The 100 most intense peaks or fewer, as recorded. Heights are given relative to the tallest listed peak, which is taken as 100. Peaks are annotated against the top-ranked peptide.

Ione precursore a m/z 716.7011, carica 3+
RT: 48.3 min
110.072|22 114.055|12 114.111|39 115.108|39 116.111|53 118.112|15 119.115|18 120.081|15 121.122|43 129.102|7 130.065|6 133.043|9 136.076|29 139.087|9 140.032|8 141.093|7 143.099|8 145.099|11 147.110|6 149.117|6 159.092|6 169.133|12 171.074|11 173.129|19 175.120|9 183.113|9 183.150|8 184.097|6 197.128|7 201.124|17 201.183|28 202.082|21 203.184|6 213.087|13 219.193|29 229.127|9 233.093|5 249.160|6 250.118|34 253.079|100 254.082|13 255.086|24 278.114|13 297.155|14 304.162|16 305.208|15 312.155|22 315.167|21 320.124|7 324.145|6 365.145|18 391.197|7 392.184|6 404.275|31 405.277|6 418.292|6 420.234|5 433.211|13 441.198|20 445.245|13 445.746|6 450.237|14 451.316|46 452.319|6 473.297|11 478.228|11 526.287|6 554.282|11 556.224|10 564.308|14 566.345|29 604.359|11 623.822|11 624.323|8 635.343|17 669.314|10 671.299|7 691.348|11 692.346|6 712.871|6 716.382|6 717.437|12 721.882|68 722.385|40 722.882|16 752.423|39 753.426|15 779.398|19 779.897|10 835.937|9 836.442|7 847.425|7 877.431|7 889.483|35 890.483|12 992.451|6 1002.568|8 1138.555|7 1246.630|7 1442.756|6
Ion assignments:
y1 451.316
y2 566.345
y3 752.423
y4 889.483
y4^2 445.245
y5 1002.568
y7 1246.630
y7^2 623.822
y9 1442.756
y9^2 721.882
y10^2 779.398
y11^2 835.937
b2 201.124
b3 315.167
b4 478.228
y9-H2O^2 712.871
b2-H2O 183.113
b3-H2O 297.155
a2 173.129
a4 450.237
int. DPV 312.155
int. SNY 365.145
int. NYL 391.197
int. YLD 392.184
int. PVDE 441.198
int. PVDEL 554.282
immonium H 110.072
immonium Y 136.076
immonium W 159.092
tag reporter 114.111
tag reporter 115.108
tag reporter 116.111
tag reporter 118.112
tag reporter 119.115
tag reporter 121.122
y4^2 M+1 445.746
y1 M+1 452.319
y7^2 M+1 624.323
y9^2 M+1 722.385
y9^2 M+2 722.882
y3 M+1 753.426
y10^2 M+1 779.897
y11^2 M+1 836.442
y4 M+1 890.483
Proposed sequence: LSNYLDPVDELHWDK[+304.2054]
Conf.: 0.99
PTMs: an iTRAQ 8-plex tag on K15; Formula: C91[13C]7H146N23[15N]O30; Monoisotopic mass: 2147.0842 Da; Intensity explained: 55%; Bond coverage: 11 of 14; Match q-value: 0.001; Source protein: Hemocyanin (C7M84_018729, A0A3R7PEN2); Protein positions: 253-267; Organism: Penaeus vannamei; Measured neutral mass: 2147.081 Da

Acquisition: Taxonomy: Penaeus vannamei. Shrimp (Penaeus vannamei) were injected with dsRNA against interferon regulatory factor (PvIRF) or control EGFP dsRNA, then infected with white spot syndrome virus 12 h later. Hepatopancreas was collected 12 h after infection, pooled into three subgroups per group, and profiled by iTRAQ quantitative proteomics. Sample conditions: material: hepatopancreas; treatment: white spot syndrome virus infection; time: 12 h post infection. The enzyme used for digestion was trypsin. The mass spectrometer was Q Exactive HF.